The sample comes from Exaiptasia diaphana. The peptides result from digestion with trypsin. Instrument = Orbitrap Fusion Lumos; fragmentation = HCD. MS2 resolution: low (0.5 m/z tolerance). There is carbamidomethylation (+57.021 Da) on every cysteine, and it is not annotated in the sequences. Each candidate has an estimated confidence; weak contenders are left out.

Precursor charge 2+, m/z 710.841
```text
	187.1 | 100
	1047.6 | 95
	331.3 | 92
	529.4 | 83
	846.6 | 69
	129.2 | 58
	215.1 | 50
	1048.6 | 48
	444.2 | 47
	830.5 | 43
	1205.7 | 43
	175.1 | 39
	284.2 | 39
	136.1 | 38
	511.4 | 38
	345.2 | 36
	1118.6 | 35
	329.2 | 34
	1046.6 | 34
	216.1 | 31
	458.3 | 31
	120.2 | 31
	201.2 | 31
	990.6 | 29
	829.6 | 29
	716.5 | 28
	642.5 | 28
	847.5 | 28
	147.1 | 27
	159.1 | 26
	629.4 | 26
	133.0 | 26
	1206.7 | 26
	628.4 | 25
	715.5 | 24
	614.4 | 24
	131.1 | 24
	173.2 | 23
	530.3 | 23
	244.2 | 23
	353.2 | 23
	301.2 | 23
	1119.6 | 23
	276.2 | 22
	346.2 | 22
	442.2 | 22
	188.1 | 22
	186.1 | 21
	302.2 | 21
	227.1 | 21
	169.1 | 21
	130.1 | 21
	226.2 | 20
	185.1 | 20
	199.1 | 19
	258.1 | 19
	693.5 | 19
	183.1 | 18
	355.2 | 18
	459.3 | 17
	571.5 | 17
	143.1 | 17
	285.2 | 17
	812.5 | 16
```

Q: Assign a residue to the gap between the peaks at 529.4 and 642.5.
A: Between the peaks lies a gap of 113.1, matching leucine or isoleucine (L/I), for which the residue mass is 113.1.

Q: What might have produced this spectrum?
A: EGCDIGFIPTPSK (prob. 95%)

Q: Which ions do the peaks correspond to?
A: b2+ (187.1); y3+ (331.3); y5+ (529.4); y8+ (846.6); y1-H2O+ (129.2); b4-H2O+ (444.2); b3-H2O+ (329.2); immonium F (120.2); y8-NH3+ (829.6); y6+ (642.5); y8+ isotope (847.5); y1+ (147.1); a2+ (159.1); b6-H2O+ (614.4); y5+ isotope (530.3); b2-H2O+ (169.1)

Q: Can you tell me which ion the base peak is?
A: mz=187.1; ion=b2+; description=the first 2 residues (EG), charge 1+

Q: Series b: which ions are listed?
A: b2.